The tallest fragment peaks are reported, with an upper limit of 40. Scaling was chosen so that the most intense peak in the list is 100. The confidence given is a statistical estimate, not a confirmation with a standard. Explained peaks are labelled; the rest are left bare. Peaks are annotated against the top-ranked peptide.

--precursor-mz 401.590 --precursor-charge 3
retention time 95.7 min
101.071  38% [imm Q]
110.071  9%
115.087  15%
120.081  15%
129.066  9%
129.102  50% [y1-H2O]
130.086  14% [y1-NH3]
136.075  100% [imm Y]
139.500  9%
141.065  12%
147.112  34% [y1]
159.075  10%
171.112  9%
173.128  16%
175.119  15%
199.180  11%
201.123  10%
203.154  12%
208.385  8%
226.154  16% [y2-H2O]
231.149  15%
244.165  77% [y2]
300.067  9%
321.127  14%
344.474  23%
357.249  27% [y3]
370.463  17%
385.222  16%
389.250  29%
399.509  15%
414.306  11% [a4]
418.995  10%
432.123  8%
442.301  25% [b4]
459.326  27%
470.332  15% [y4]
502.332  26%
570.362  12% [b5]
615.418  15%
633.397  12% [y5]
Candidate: KLSLQYILPK (0.99)
Modifications: none
Elemental formula: C58H99N13O14
Share of listed intensity explained: 53%
Bonds covered: 6 of 9
Neutral mass: 1201.748 Da
Specificity: one end was not made by the enzyme
Order taken from the database: K1-L4

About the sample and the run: The protease here was trypsin. Instrument: Q Exactive.